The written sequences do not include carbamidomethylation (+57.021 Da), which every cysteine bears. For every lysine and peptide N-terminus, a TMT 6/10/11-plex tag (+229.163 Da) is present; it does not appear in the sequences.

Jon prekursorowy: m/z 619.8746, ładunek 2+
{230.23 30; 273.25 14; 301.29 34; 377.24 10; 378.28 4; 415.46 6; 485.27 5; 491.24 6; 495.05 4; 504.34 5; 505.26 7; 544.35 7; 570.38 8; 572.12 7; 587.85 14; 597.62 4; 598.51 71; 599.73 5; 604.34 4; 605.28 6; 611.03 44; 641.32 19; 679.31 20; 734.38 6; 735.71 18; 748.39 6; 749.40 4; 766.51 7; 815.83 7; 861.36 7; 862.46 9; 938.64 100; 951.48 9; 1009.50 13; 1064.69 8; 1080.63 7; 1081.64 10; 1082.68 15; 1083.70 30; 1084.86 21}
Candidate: APSLPAGQLR (confidence 0.99)
PTMs: only the fixed ones | Calculated monoisotopic mass: 1237.7346 Da | Error: +0.1 ppm | Intensity explained: 54% | Backbone bonds with an ion: 7 of 9 | From protein: Exosome complex exonuclease RRP44 (PAPYR_4419, A0ABQ8ULG3) | Location: 452-461 | Neutral mass: 1237.735 Da | Order taken from the database: P2-S3, G7-Q8
Assigned peaks: 273.25 a1, 301.29 b1, 485.27 b3, 544.35 y5, 570.38 a4, 598.51 b4, 611.03 prec-H2O++, 641.32 y6, 748.39 b6-H2O, 766.51 b6, 938.64 y9, 951.48 b8, 1064.69 b9

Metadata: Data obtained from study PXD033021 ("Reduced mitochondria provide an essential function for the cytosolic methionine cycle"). Derived from Paratrimastix pyriformis. The sample: material: cells; tmt channels: differential centrifugation subcellular fractions (LOPIT). For digestion, trypsin was used. Fragment spectra were generated by CID and measured on Orbitrap Fusion. The fragment scans are low resolution (about ±0.5 m/z).